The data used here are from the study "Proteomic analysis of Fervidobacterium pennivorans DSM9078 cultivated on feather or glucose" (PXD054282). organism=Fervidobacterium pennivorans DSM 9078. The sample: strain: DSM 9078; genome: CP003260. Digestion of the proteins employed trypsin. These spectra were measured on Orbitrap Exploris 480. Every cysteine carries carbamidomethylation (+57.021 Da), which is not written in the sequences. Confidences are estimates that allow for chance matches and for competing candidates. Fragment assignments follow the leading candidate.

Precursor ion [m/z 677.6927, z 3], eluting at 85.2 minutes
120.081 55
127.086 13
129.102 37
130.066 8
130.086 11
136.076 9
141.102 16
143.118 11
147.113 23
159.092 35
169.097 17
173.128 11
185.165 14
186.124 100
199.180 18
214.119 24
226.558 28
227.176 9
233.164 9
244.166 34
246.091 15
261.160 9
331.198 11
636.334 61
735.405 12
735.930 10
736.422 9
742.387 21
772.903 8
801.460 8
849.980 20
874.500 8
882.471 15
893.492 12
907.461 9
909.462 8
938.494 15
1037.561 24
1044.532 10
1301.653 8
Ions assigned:
y1 +K: 147.113
y12(2+): 735.930
y14(2+) +PM: 849.980
y15(2+) +S: 893.492
b2 +MN: 246.091
y1-18: 129.102
y1-17: 130.086
Proposed sequence: MNSPMLLEALRELEKEK
Chance of being right: 0.90
Elemental formula: C87H151N23O28S2; Intensity explained: 17%; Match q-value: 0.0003; Organism: Fervidobacterium pennivorans; Precursor neutral mass: 2030.056 Da; Residues the ladder does not order: M1-N2, P4-M5, L6-E16
Further peaks fit a co-eluting peptide: GLGNLKPEEVIFVPGFSTK, charge 3, m/z 678.05; its peaks: y6 636.334, y7 735.405, y8 882.471, b9 938.494, b10 1037.561